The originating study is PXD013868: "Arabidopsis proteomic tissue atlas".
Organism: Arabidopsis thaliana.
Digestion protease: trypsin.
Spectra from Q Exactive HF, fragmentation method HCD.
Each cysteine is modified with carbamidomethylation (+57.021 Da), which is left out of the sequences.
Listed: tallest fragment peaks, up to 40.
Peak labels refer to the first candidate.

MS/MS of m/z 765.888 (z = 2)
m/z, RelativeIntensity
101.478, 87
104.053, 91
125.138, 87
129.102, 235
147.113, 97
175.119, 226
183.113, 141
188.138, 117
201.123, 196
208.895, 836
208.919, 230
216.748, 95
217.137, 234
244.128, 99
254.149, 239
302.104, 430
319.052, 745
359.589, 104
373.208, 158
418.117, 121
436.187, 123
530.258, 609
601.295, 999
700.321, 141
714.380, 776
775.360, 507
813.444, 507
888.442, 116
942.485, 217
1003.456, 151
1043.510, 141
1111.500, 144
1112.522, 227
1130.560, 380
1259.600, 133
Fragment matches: 175.119 -> y1, 530.258 -> y4, 601.295 -> y5, 714.380 -> y6, 813.444 -> y7, 942.485 -> y8, 1130.560 -> y10, 1259.600 -> y11, 201.123 -> b2, 183.113 -> b2-H2O, 254.149 -> b3-H2O, 700.321 -> b7-H2O
Possible sequences:
  VTAESTEVIAPEER [secure, 99%]
Mods: none
Calculated monoisotopic mass: 1529.7573 Da
Matched intensity: 47%